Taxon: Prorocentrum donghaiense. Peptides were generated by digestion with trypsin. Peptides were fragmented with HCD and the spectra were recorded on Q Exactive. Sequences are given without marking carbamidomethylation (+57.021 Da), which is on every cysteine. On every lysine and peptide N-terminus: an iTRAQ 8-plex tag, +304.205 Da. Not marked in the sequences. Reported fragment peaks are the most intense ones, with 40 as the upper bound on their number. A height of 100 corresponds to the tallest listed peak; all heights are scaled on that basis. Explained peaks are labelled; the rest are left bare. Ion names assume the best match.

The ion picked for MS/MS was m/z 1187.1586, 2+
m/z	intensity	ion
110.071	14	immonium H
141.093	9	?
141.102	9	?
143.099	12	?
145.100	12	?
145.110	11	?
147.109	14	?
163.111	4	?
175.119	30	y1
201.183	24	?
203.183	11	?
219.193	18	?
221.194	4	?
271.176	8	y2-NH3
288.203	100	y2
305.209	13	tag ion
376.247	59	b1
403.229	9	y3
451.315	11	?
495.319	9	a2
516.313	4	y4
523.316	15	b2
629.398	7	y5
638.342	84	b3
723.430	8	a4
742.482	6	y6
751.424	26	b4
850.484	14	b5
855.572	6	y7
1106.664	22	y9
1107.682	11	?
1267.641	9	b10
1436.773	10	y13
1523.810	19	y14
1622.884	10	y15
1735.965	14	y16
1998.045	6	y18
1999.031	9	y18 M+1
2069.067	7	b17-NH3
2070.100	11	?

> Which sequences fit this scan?
AFDIVSGGTDNHLLLIDLR
Match confidence: 0.99